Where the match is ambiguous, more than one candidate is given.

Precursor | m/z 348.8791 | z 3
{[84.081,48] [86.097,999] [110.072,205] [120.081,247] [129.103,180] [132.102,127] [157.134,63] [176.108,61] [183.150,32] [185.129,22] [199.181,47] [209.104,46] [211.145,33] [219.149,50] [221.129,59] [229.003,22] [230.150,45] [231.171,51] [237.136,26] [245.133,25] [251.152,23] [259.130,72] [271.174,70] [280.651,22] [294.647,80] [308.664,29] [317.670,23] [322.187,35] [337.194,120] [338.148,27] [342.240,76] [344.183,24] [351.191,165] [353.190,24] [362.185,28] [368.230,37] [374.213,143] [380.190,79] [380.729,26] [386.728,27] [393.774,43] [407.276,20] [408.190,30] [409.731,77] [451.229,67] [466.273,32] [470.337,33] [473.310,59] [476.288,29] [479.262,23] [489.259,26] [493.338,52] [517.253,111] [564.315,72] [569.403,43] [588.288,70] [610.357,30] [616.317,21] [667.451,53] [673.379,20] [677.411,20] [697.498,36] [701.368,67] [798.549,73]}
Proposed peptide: ILAHEIHVL
Match confidence: 0.99
Chemical formula: C49H81N13O12
Precursor mass error: +2.6 ppm
Explained intensity: 45%
Cleavages seen: 8 of 8
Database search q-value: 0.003
Organism: Homo sapiens
Order taken from the database: none
Marked peaks: y1 = 132.102; y2 = 231.171; y3 = 368.230; y5 = 610.357; y6^2+ = 374.213; y7^2+ = 409.731; y8^2+ = 466.273; b5 = 564.315; a2 = 199.181; internal LAH = 322.187; internal AHE = 338.148; internal LAHE = 451.229; internal EIHV = 479.262; internal HEIH = 517.253; imm. L/I = 86.097; imm. H = 110.072

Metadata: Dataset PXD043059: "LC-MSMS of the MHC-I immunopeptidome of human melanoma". Species of origin: Homo sapiens. Sample details: extract: MHC class I immunoprecipitated peptides. Prep note: protease digestion skipped. Mass spectrometer used: orbitrap.